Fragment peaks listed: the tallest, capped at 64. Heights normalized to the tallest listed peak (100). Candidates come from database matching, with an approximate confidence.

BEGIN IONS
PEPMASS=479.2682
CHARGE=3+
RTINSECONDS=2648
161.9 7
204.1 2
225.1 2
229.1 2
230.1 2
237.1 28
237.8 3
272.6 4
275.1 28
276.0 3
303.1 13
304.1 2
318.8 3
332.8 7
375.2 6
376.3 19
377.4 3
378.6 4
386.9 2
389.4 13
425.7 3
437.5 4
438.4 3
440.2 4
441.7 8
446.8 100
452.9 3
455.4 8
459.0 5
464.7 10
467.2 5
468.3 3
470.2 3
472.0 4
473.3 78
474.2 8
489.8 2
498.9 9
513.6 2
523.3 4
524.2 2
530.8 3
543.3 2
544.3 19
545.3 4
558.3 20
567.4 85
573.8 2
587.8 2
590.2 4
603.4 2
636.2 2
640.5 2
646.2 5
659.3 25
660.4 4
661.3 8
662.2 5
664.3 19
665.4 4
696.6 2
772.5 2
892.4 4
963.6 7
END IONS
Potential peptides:
#1 RRAC(+57.02)NHPAPK(+229.16) (confidence 75%)
Measured neutral mass: 1434.783 Da
Annotated peaks: y1 (376.3); y2 (473.3); y2²⁺ (237.1); b8 (963.6); b9²⁺ (530.8); y2-H2O (455.4); y6²⁺ or b7²⁺ (446.8); y3 or b4 (544.3); y1 isotope (377.4); y2 isotope (474.2)

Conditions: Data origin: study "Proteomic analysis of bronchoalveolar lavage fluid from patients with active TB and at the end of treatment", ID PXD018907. The sample material stems from Homo sapiens. Recorded for this sample: material: bronchoalveolar lavage fluid supernatant; mixed groups: active TB pretreatment and end of treatment in one TMT set; extract: albumin and IgG depleted, C18 StageTip fractionated peptides; fraction: fraction 3. The peptides result from digestion with trypsin. Peptides were fragmented with CID and the spectra were recorded on Orbitrap Fusion Lumos. Fragment tolerance: 0.5 m/z.